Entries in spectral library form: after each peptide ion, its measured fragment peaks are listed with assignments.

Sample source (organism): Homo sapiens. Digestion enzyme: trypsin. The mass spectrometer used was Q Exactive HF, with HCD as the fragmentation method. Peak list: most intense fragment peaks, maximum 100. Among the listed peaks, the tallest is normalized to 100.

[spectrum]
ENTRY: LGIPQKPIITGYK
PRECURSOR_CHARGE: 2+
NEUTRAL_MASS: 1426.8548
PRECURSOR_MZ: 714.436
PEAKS
101.071 : 7.1% <imm Q>;
102.055 : 5.1%;
110.071 : 9.1%;
115.086 : 4.4%;
120.081 : 40.8%;
129.102 : 21.3% <y_1-H2O>;
130.065 : 3.3%;
130.086 : 7.9% <y_1-NH3>;
133.043 : 3.4%;
136.075 : 22.4% <imm Y>;
141.102 : 3.8%;
143.117 : 9.1% <a_2>;
147.113 : 14.3% <y_1>;
169.097 : 4.8%;
169.133 : 3.6%;
171.112 : 9.0% <b_2>;
173.128 : 10.0%;
175.119 : 13.1%;
178.053 : 3.4%;
183.112 : 4.1%;
183.149 : 6.8%;
185.164 : 7.6%;
186.123 : 4.9%;
187.143 : 6.4%;
197.128 : 5.2%;
198.124 : 6.0%;
201.123 : 9.1%;
211.143 : 5.2%;
213.086 : 6.7%;
213.158 : 8.0%;
214.118 : 20.4%;
226.118 : 32.8%;
226.155 : 3.9%;
227.101 : 3.9%;
227.174 : 3.5%;
228.134 : 3.6%;
229.117 : 8.2%;
233.163 : 4.1%;
239.148 : 3.2%;
240.133 : 3.4%;
242.150 : 3.4%;
244.166 : 4.1%;
249.127 : 3.1%;
249.159 : 6.1%;
254.148 : 4.7%;
260.195 : 3.3%;
262.117 : 3.1%;
282.180 : 4.2%;
283.143 : 8.1%;
284.195 : 4.9% <b_3>;
294.179 : 3.1%;
298.140 : 4.2%;
303.214 : 7.8%;
310.175 : 4.8% <y_2>;
311.138 : 11.9%;
316.150 : 7.0%;
332.158 : 4.0%;
333.192 : 5.7%;
337.189 : 5.0%;
354.214 : 14.7% <internal-PQK>;
358.210 : 3.9%;
361.187 : 8.7%;
365.184 : 3.0%;
367.196 : 3.8% <y_3>;
377.184 : 3.5%;
412.145 : 5.5%;
425.181 : 4.3%;
429.244 : 5.1%;
468.245 : 8.6% <y_4>;
479.229 : 3.1%;
483.181 : 3.3%;
496.252 : 12.0%;
524.244 : 10.0%;
555.325 : 4.1%;
564.333 : 5.9%;
565.309 : 8.6%;
572.838 : 62.2% <y_10++>;
592.310 : 4.3%;
609.338 : 3.3%;
677.440 : 3.0%;
726.386 : 3.7%;
749.427 : 3.2%;
755.344 : 3.0%;
774.379 : 3.6%;
791.399 : 100.0%;
815.451 : 8.3%;
835.497 : 3.1%;
877.487 : 4.5%;
886.483 : 4.0%;
888.476 : 3.0%;
904.489 : 20.9%;
919.556 : 17.6% <y_8>;
1043.599 : 6.4%;
1047.598 : 6.2%;
1067.548 : 24.6%;
1069.529 : 3.5%;
1144.669 : 34.3% <y_10>;
1198.597 : 3.2%;
1214.628 : 6.3%;
1215.650 : 3.7%
Estimated confidence: 99%

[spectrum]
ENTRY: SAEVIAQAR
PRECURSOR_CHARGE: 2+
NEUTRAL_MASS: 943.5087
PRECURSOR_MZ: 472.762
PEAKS
70.066 : 18.6%;
72.081 : 14.8% <imm V>;
74.061 : 5.8%;
80.032 : 1.8%;
84.045 : 7.9% <imm E-H2O>;
84.081 : 41.8%;
86.060 : 2.4%;
86.097 : 100.0% <imm L/I>;
87.056 : 2.1%;
88.040 : 1.7%;
101.071 : 3.6% <imm Q>;
101.108 : 1.9%;
102.055 : 11.1% <imm E>;
110.071 : 7.8%;
112.087 : 3.0% <imm R-NH3>;
114.055 : 2.0%;
115.086 : 2.0%;
120.081 : 22.2%;
129.065 : 2.0%;
129.102 : 36.9%;
130.086 : 9.3%;
131.081 : 11.1% <a_2>;
136.075 : 4.4%;
141.102 : 1.9%;
143.118 : 3.0%;
147.113 : 13.0%;
155.081 : 2.0%;
157.097 : 2.0%;
157.134 : 2.0%;
158.092 : 3.0% <y_1-NH3>;
159.077 : 14.7% <b_2>;
159.091 : 2.9%;
169.133 : 2.7%;
173.092 : 1.6%;
173.128 : 1.9%;
175.119 : 20.6% <y_1>;
178.053 : 1.7%;
183.112 : 2.3%;
183.148 : 1.5%;
185.091 : 2.0%;
186.123 : 3.4%;
187.071 : 1.8%;
191.118 : 2.5%;
197.129 : 1.9%;
199.180 : 48.3%;
201.122 : 4.0%;
203.102 : 1.7%;
213.159 : 2.4%;
214.119 : 1.8%;
215.138 : 3.2%;
219.926 : 1.5%;
227.175 : 14.5%;
229.119 : 1.6%;
243.132 : 3.6%;
244.164 : 1.9%;
246.155 : 1.6% <y_2>;
255.145 : 12.1%;
260.197 : 4.3%;
272.172 : 5.7%;
276.166 : 9.6%;
284.159 : 2.5%;
288.119 : 11.0% <b_3>;
294.181 : 2.4%;
310.150 : 4.4%;
345.184 : 1.7%;
371.237 : 2.1%;
374.212 : 2.6% <y_3>;
387.188 : 2.8% <b_4>;
405.207 : 2.8%;
416.208 : 2.4%;
422.737 : 1.8%;
428.263 : 14.1%;
445.252 : 12.0% <y_4>;
454.278 : 12.5%;
463.767 : 2.0%;
466.227 : 2.3%;
508.250 : 3.0%;
529.305 : 2.9%;
530.309 : 4.7%;
558.335 : 17.1% <y_5>;
589.253 : 2.3%;
591.273 : 21.1%;
635.290 : 5.0%;
643.788 : 2.9%;
651.309 : 7.6%;
652.304 : 2.1%;
657.402 : 8.4% <y_6>;
659.349 : 2.0%;
702.303 : 7.6%;
716.400 : 1.7%;
718.293 : 3.9%;
720.315 : 52.4%;
734.357 : 2.4%;
768.391 : 2.9%;
770.386 : 5.4%;
771.375 : 1.7%;
786.451 : 6.0% <y_7>;
798.376 : 4.6%;
816.374 : 2.2%;
833.398 : 8.8%
Estimated confidence: 99%